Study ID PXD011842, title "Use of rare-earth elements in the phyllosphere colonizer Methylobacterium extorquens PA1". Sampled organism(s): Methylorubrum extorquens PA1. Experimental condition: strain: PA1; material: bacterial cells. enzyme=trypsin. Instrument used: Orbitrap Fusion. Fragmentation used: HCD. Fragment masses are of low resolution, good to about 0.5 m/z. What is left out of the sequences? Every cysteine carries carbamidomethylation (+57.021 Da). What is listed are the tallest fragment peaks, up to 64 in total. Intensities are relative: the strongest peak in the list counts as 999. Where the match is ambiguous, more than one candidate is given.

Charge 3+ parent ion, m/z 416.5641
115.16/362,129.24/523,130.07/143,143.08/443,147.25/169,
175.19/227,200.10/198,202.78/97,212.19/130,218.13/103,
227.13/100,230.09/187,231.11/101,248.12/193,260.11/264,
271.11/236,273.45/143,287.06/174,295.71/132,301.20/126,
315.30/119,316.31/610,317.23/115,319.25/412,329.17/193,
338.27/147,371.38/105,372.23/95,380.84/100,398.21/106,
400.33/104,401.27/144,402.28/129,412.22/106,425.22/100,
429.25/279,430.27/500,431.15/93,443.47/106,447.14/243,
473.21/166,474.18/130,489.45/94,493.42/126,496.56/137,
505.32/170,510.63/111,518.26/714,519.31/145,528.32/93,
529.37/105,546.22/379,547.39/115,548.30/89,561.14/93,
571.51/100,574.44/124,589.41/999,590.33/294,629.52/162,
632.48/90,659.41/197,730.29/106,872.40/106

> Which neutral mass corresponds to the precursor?
1246.670 Da, where the mass equals 3 times (m/z − 1.00728).

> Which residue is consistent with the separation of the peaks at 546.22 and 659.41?
Peak-to-peak difference 113.19; matches leucine or isoleucine (L/I), residue mass 113.08.

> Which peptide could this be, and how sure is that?
TKVCGIAAQATK
Reliability: high, 99%
Runners-up: none

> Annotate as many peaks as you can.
[(147.25, "y1"), (212.19, "b2-H2O"), (230.09, "b2"), (248.12, "y2"), (301.20, "a3 or y3-H2O"), (319.25, "y3"), (329.17, "b3"), (401.27, "b8++"), (429.25, "y4-H2O"), (447.14, "y4"), (518.26, "y5"), (519.31, "y5 isotope"), (528.32, "b5-H2O"), (546.22, "b5"), (547.39, "b5 isotope"), (589.41, "y6"), (590.33, "y6 isotope"), (659.41, "b6"), (730.29, "b7")]

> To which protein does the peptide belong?
Uncharacterized protein (BK022_27555, A0A1S1NKF1), residues 154 to 165.

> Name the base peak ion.
That peak, m/z 589.41, is y6: the last 6 residues (AAQATK), charge 1+.

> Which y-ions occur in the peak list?
y1, y2, y3, y4, y5 and y6.